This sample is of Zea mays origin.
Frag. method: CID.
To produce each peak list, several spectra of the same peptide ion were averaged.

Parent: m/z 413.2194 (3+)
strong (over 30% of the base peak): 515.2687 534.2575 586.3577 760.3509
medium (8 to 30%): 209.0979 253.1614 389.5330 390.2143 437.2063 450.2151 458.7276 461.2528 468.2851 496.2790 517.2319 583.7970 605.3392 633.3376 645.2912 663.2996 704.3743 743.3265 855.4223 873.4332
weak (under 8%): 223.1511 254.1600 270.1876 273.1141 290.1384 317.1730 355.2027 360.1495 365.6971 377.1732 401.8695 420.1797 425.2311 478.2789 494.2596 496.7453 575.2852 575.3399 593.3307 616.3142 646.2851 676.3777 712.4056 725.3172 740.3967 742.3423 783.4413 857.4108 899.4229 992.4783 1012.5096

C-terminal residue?
Residue: arginine (R).

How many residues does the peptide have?
Peptide length = 10 residues.

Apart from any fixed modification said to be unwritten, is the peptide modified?
No, none to report.

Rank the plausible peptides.
AHLRPEPFDR, 99%

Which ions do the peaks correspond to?
b2 = 209.0979, internal RP = 254.1600, internal LR = 270.1876, y2-NH3 = 273.1141, y2 = 290.1384, internal PFD = 360.1495, y9+++ = 389.5330, y3-NH3 = 420.1797, y3 = 437.2063, y7-NH3++ = 450.2151, y7++ = 458.7276, b4-NH3 = 461.2528, b4 = 478.2789, internal LRPE = 496.2790, y8++ = 515.2687, y4-NH3 = 517.2319, y4 = 534.2575, y9-NH3++ = 575.2852, y9++ = 583.7970, y5-H2O = 645.2912, y5-H2O isotope = 646.2851, y5 = 663.2996, a6 = 676.3777, b6 = 704.3743, y6-H2O = 742.3423, y6-NH3 = 743.3265, y6 = 760.3509, y7-NH3 = 899.4229, y8-NH3 = 1012.5096